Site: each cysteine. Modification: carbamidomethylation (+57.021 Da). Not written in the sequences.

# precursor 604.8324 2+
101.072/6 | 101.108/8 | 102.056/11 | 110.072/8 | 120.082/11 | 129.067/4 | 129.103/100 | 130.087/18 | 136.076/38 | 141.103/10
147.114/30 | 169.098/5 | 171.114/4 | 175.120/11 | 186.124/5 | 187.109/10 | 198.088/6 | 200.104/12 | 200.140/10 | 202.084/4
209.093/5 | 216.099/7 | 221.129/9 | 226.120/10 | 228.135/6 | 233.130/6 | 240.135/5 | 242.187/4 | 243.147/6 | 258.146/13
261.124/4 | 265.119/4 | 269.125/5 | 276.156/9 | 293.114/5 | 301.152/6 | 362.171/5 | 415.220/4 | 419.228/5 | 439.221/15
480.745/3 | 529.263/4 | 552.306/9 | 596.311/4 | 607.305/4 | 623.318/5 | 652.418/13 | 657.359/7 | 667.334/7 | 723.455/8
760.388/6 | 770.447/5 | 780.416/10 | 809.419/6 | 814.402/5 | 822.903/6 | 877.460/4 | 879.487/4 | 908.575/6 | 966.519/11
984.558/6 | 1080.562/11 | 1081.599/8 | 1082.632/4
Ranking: {"KNSVIDIYEK": 0.99}
PTMs: none
Formula: C54H89N13O18
Precursor mass error: +4.5 ppm
Share of listed intensity explained: 55%
Backbone bonds with an ion: 9 of 9
Protein match: 2-oxoglutarate dehydrogenase, mitochondrial (KGD1, A0A1D8PJ26)
Neutral mass: 1207.650 Da
Stretches of unproven order: none
Explained peaks: [(101.108, "a1"), (102.056, "immonium E"), (129.103, "y1-H2O"), (130.087, "y1-NH3"), (136.076, "immonium Y"), (147.114, "y1"), (226.120, "b2-NH3"), (243.147, "b2"), (258.146, "y2-H2O"), (276.156, "y2"), (301.152, "int(NSV)"), (415.220, "int(SVID)"), (439.221, "y3"), (552.306, "y4"), (657.359, "b6"), (667.334, "y5"), (770.447, "b7"), (780.416, "y6"), (879.487, "y7"), (966.519, "y8"), (1080.562, "y9")]

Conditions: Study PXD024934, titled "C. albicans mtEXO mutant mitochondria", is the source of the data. The sample analysed here came from Candida albicans. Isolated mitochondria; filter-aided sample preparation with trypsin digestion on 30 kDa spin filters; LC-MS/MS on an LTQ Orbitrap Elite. Sample details: material: isolated mitochondria; extract: FASP trypsin digest. The proteins had been digested by trypsin. Data were collected with HCD fragmentation on LTQ Orbitrap Elite.